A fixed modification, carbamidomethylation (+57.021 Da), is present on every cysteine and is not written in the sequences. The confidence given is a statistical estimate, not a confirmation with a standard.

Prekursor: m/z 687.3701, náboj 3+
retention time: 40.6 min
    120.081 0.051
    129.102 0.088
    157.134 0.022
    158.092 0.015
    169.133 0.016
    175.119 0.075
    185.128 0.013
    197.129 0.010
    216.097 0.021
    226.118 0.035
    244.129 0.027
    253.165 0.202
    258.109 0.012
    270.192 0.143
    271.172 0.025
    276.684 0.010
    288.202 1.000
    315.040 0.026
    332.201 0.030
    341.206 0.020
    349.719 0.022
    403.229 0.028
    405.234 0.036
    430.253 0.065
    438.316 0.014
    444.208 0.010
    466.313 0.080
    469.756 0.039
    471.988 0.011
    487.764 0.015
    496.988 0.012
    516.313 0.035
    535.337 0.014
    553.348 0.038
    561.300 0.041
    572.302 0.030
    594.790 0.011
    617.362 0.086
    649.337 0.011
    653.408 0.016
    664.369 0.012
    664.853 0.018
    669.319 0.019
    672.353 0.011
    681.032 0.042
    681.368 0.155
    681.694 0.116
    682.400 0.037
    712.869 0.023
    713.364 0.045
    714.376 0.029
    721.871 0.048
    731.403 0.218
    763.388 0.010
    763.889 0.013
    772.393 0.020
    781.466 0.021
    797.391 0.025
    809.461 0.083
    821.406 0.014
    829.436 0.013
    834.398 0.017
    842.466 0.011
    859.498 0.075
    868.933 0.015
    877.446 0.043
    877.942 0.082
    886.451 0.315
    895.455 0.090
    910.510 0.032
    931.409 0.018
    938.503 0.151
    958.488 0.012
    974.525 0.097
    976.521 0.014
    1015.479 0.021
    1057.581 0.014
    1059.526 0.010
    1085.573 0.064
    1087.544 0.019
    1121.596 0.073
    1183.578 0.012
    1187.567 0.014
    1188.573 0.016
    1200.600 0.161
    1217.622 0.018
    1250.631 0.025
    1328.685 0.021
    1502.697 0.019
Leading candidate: LRPVSQQEFDKNTLDLR as its M+1 isotope
Certainty: highly likely, 90%
Chemical formula: C89H147N27O29
Explained intensity: 85%
Backbone bonds with an ion: 15 of 16
Protein: G-patch domain and KOW motifs-containing protein (GPKOW, Q92917)
Protein positions: 289-305
Residues the ladder does not order: P3-V4
What each peak is: y2 = 288.202; b15(2+) = 886.451; y6 = 731.403; b2-NH3 = 253.165; b10 = 1200.600; precursor-H2O(3+) iso1 = 681.368; b8 = 938.503; b2 = 270.192; y8 = 974.525; y15(2+) = 895.455; y5 = 617.362; b7 = 809.461; b15-NH3(2+) = 877.942; b4 = 466.313; y1 = 175.119; y7 = 859.498; y9 = 1121.596; y7(2+) = 430.253; b9 = 1085.573; immonium F = 120.081; b12(2+) = 721.871; b12-NH3(2+) = 713.364; b15-H2O(2+) = 877.446; precursor-H2O(3+) = 681.032; y9(2+) = 561.300; b8(2+) = 469.756; b5 = 553.348; b7(2+) = 405.234; y4 = 516.313; a8 = 910.510; b6-H2O(2+) = 332.201; y6-NH3 = 714.376; y3 = 403.229; int DK = 244.129; y13(2+) = 797.391; y10 = 1250.631; b12-H2O(2+) = 712.869; a7 = 781.466; b11 = 1328.685; int SQ = 216.097; b6(2+) = 341.206; b13(2+) = 772.393; int PVSQQE = 669.319; b11(2+) = 664.853; int PV-CO = 169.133; y8(2+) = 487.764; y1-NH3 = 158.092; a4 = 438.316; a9 = 1057.581; b5-H2O = 535.337; b13-NH3(2+) = 763.889; b10-NH3 = 1183.578; int QE = 258.109; y7-NH3 = 842.466; y16(3+) = 649.337; b13-H2O(2+) = 763.388; int PV = 197.129; int NTLD = 444.208

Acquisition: Organism: Homo sapiens. Tandem mass spectra were obtained by HCD.